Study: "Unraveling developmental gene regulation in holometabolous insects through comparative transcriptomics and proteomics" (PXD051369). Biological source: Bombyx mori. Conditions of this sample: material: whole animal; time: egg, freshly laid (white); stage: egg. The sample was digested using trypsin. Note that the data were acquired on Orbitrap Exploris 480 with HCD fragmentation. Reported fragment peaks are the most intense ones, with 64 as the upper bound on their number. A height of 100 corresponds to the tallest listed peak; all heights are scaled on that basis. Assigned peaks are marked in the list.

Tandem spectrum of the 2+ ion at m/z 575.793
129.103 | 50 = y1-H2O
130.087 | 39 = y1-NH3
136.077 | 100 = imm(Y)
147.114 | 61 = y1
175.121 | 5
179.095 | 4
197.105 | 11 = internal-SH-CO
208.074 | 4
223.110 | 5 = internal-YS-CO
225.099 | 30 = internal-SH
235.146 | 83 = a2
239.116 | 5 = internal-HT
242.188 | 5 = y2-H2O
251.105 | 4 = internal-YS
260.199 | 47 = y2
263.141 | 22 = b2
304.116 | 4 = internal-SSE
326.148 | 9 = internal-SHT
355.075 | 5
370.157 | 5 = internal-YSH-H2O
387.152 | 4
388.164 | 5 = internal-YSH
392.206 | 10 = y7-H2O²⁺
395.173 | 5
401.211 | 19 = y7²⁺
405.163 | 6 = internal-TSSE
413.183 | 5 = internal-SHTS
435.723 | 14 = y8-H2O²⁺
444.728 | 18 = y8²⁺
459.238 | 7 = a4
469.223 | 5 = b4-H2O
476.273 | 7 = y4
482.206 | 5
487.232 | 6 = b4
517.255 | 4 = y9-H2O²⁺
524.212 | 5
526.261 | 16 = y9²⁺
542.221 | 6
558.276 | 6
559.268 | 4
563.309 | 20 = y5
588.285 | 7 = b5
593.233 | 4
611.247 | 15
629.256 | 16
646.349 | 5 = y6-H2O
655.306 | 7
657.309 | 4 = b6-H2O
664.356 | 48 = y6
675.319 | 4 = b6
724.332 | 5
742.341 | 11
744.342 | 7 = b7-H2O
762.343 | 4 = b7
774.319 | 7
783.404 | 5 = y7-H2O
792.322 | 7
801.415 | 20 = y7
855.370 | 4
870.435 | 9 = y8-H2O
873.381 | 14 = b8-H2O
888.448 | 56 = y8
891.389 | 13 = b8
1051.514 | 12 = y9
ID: VYSHTSSELK
Estimated confidence: 75%
Other candidates: anything else [25%]